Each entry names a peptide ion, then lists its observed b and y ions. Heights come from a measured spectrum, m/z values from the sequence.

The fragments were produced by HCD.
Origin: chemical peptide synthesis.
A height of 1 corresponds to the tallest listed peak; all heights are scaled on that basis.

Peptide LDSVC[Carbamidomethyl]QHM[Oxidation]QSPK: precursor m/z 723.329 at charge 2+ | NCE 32
147.113 : 0.118 (y(1))
229.118 : 0.516 (b(2))
244.166 : 1.000 (y(2))
316.150 : 0.622 (b(3))
331.198 : 0.468 (y(3))
372.179 : 0.020 (y(6)++)
415.219 : 0.075 (b(4))
459.256 : 0.169 (y(4))
516.224 : 0.415 (y(8)++)
565.758 : 0.234 (y(9)++)
575.249 : 0.018 (b(5))
606.292 : 0.361 (y(5))
609.274 : 0.865 (y(10)++)
666.787 : 0.299 (y(11)++)
703.308 : 0.023 (b(6))
743.350 : 0.462 (y(6))
840.367 : 0.176 (b(7))
871.409 : 0.246 (y(7))
987.402 : 0.064 (b(8))
1031.440 : 0.706 (y(8))
1115.461 : 0.090 (b(9))
1130.508 : 0.082 (y(9))
1202.493 : 0.161 (b(10))
1217.540 : 0.081 (y(10))
1332.567 : 0.025 (y(11))

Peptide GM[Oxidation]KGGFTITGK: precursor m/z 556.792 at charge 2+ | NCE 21
147.113 : 0.054 (y(1))
204.134 : 0.243 (y(2))
205.064 : 0.311 (b(2))
305.182 : 0.238 (y(3))
333.159 : 0.193 (b(3))
390.181 : 0.034 (b(4))
418.266 : 0.040 (y(4))
454.764 : 0.611 (y(9)++)
519.314 : 0.039 (y(5))
666.382 : 0.042 (y(6))
723.404 : 0.093 (y(7))
780.425 : 1.000 (y(8))
808.402 : 0.153 (b(8))
908.520 : 0.487 (y(9))
966.471 : 0.047 (b(10))

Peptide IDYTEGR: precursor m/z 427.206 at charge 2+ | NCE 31
175.119 : 0.075 (y(1))
229.118 : 0.209 (b(2))
232.140 : 0.264 (y(2))
313.151 : 0.013 (y(5)++)
361.183 : 0.141 (y(3))
462.231 : 0.352 (y(4))
625.294 : 1.000 (y(5))
679.293 : 0.005 (b(6))
740.321 : 0.943 (y(6))

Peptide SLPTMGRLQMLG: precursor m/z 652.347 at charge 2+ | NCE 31
189.123 : 0.196 (y(2))
201.123 : 0.179 (b(2))
298.176 : 0.019 (b(3))
320.164 : 0.068 (y(3))
399.224 : 0.019 (b(4))
492.768 : 0.026 (b(9)++)
503.762 : 0.007 (y(9)++)
530.264 : 0.009 (b(5))
552.289 : 1.000 (y(10)++)
558.289 : 0.029 (b(10)++)
608.831 : 0.007 (y(11)++)
743.387 : 0.041 (b(7))
774.429 : 0.305 (y(7))
856.471 : 0.020 (b(8))
905.470 : 0.464 (y(8))
984.530 : 0.124 (b(9))
1006.517 : 0.406 (y(9))
1103.570 : 0.627 (y(10))
1115.570 : 0.106 (b(10))

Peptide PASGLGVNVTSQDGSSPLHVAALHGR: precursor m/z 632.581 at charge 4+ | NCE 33
169.097 : 0.107 (b(2))
175.119 : 0.083 (y(1))
232.140 : 0.106 (y(2))
256.129 : 0.042 (b(3))
313.151 : 0.028 (b(4))
357.545 : 0.018 (y(10)+++)
369.199 : 0.176 (y(3))
426.235 : 0.094 (b(5))
430.746 : 0.200 (y(8)++)
482.283 : 0.106 (y(4))
483.256 : 0.174 (b(6))
535.815 : 0.372 (y(10)++)
544.613 : 0.029 (y(16)+++)
553.320 : 0.185 (y(5))
578.296 : 0.024 (y(17)+++)
579.331 : 0.251 (y(11)++)
582.325 : 0.121 (b(7))
611.318 : 0.022 (y(18)+++)
622.847 : 0.114 (y(12)++)
624.358 : 0.469 (y(6))
651.357 : 0.870 (y(13)++)
696.367 : 0.783 (b(8))
708.871 : 1.000 (y(14)++)
723.426 : 0.287 (y(7))
766.061 : 0.028 (b(24)+++)
772.900 : 0.183 (y(15)++)
795.436 : 0.411 (b(9))
816.416 : 0.608 (y(16)++)
860.485 : 0.180 (y(8))
866.940 : 0.243 (y(17)++)
896.484 : 0.094 (b(10))
973.569 : 0.034 (y(9))
1070.622 : 0.156 (y(10))
1157.654 : 0.028 (y(11))
1416.734 : 0.021 (y(14))

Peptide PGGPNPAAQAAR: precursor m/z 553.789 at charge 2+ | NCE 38
155.081 : 0.357 (b(2))
175.119 : 0.371 (y(1))
212.103 : 0.355 (b(3))
317.193 : 0.048 (y(3))
342.693 : 0.096 (y(7)++)
423.199 : 0.155 (b(5))
445.252 : 0.070 (y(4))
516.289 : 0.127 (y(5))
587.326 : 0.104 (y(6))
591.289 : 0.078 (b(7))
662.326 : 0.085 (b(8))
684.379 : 1.000 (y(7))
798.422 : 0.102 (y(8))
895.474 : 0.116 (y(9))
952.496 : 0.115 (y(10))
1009.517 : 0.293 (y(11))

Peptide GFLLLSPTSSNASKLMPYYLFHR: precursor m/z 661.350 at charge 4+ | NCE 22
205.097 : 0.141 (b(2))
312.178 : 0.009 (y(2))
318.181 : 0.517 (b(3))
431.265 : 0.275 (b(4))
459.246 : 0.022 (y(3))
498.259 : 0.098 (y(7)++)
544.349 : 0.165 (b(5))
563.779 : 0.018 (y(8)++)
572.330 : 0.025 (y(4))
605.307 : 0.020 (y(15)+++)
620.321 : 0.007 (y(9)++)
631.381 : 0.074 (b(6))
638.989 : 0.019 (y(16)+++)
671.340 : 0.812 (y(17)+++)
700.351 : 1.000 (y(18)+++)
727.884 : 0.010 (y(11)++)
735.394 : 0.014 (y(5))
738.045 : 0.667 (y(19)+++)
763.403 : 0.007 (y(12)++)
775.740 : 0.333 (y(20)+++)
813.435 : 0.131 (y(21)+++)
820.424 : 0.012 (y(13)++)
862.458 : 0.009 (y(22)+++)
863.940 : 0.013 (y(14)++)
898.457 : 0.011 (y(6))
907.456 : 0.031 (y(15)++)
957.980 : 0.014 (y(16)++)
995.510 : 0.106 (y(7))
1006.507 : 0.107 (y(17)++)
1050.023 : 0.060 (y(18)++)
1106.565 : 0.024 (y(19)++)

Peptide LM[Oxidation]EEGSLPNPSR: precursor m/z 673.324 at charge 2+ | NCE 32
175.119 : 0.073 (y(1))
261.127 : 0.327 (b(2))
262.151 : 0.016 (y(2))
359.204 : 0.240 (y(3))
390.169 : 0.138 (b(3))
473.247 : 0.061 (y(4))
519.212 : 0.052 (b(4))
570.299 : 1.000 (y(5))
576.233 : 0.010 (b(5))
616.782 : 0.032 (y(11)++)
663.265 : 0.025 (b(6))
683.383 : 0.198 (y(6))
770.416 : 0.157 (y(7))
776.349 : 0.016 (b(7))
827.437 : 0.651 (y(8))
956.480 : 0.383 (y(9))
987.445 : 0.007 (b(9))
1085.522 : 0.974 (y(10))
1232.558 : 0.020 (y(11))

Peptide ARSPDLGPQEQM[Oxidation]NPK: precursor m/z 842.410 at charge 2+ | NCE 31
147.113 : 0.089 (y(1))
228.146 : 0.121 (b(2))
244.166 : 1.000 (y(2))
315.178 : 0.105 (b(3))
358.208 : 0.156 (y(3))
505.244 : 0.091 (y(4))
527.257 : 0.634 (b(5))
633.302 : 0.072 (y(5))
640.341 : 0.232 (b(6))
663.809 : 0.070 (b(12)++)
697.363 : 0.230 (b(7))
922.474 : 0.139 (b(9))
987.456 : 0.070 (y(8))
1044.478 : 0.120 (y(9))
1051.517 : 0.260 (b(10))
1157.562 : 0.204 (y(10))
1179.575 : 0.226 (b(11))
1326.611 : 0.091 (b(12))
1369.642 : 0.073 (y(12))
1440.654 : 0.278 (b(13))
1456.674 : 0.071 (y(13))

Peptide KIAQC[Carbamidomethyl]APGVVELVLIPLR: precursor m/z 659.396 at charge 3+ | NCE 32
175.119 : 0.121 (y(1))
242.186 : 0.011 (b(2))
288.203 : 0.022 (y(2))
313.223 : 0.019 (b(3))
336.679 : 0.017 (b(6)++)
385.205 : 0.019 (b(7)++)
385.256 : 0.488 (y(3))
412.292 : 0.007 (y(7)++)
413.716 : 0.045 (b(8)++)
441.282 : 0.042 (b(4))
463.250 : 0.212 (b(9)++)
498.340 : 0.654 (y(4))
512.784 : 0.207 (b(10)++)
577.305 : 0.361 (b(11)++)
601.313 : 0.047 (b(5))
611.424 : 1.000 (y(5))
633.847 : 0.132 (b(12)++)
672.350 : 0.200 (b(6))
683.382 : 0.029 (b(13)++)
710.492 : 0.669 (y(6))
769.403 : 0.008 (b(7))
823.576 : 0.273 (y(7))
826.424 : 0.217 (b(8))
924.542 : 0.009 (y(17)++)
925.492 : 0.485 (b(9))
952.619 : 0.247 (y(8))
1024.561 : 0.149 (b(10))
1051.687 : 0.064 (y(9))
1153.603 : 0.292 (b(11))
1207.777 : 0.009 (y(11))
1266.688 : 0.078 (b(12))
1365.756 : 0.016 (b(13))

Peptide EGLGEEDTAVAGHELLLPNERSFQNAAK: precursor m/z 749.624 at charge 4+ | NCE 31
147.113 : 0.209 (y(1))
187.071 : 1.000 (b(2))
218.150 : 0.068 (y(2))
300.155 : 0.166 (b(3))
622.999 : 0.079 (y(16)+++)
631.318 : 0.291 (y(11)++)
665.685 : 0.200 (y(18)+++)
687.860 : 0.192 (y(12)++)
698.708 : 0.232 (y(19)+++)
722.387 : 0.181 (y(20)+++)
744.402 : 0.171 (y(13)++)
756.069 : 0.222 (y(21)+++)
794.412 : 0.351 (y(22)+++)
800.944 : 0.249 (y(14)++)
837.426 : 0.434 (y(23)+++)
865.465 : 0.272 (y(15)++)
899.447 : 0.620 (y(25)+++)
933.995 : 0.230 (y(16)++)
962.505 : 0.505 (y(17)++)
998.024 : 0.720 (y(18)++)
1047.558 : 0.378 (y(19)++)
1083.077 : 0.219 (y(20)++)
1133.601 : 0.159 (y(21)++)
1261.628 : 0.257 (y(11))
1374.712 : 0.060 (y(12))

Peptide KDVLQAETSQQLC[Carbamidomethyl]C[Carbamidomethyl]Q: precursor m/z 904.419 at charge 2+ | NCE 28
147.076 : 0.200 (y(1))
244.129 : 0.108 (b(2))
307.107 : 1.000 (y(2))
343.198 : 0.128 (b(3))
456.282 : 0.196 (b(4))
467.138 : 0.909 (y(3))
580.222 : 0.181 (y(4))
584.340 : 0.254 (b(5))
614.812 : 0.147 (b(11)++)
655.377 : 0.188 (b(6))
671.354 : 0.081 (b(12)++)
708.280 : 0.129 (y(5))
784.420 : 0.292 (b(7))
836.339 : 0.059 (y(6))
885.468 : 0.199 (b(8))
923.371 : 0.056 (y(7))
972.500 : 0.113 (b(9))
1024.419 : 0.082 (y(8))
1100.558 : 0.190 (b(10))
1224.498 : 0.050 (y(10))
1228.617 : 0.223 (b(11))
1341.701 : 0.264 (b(12))
1501.732 : 0.061 (b(13))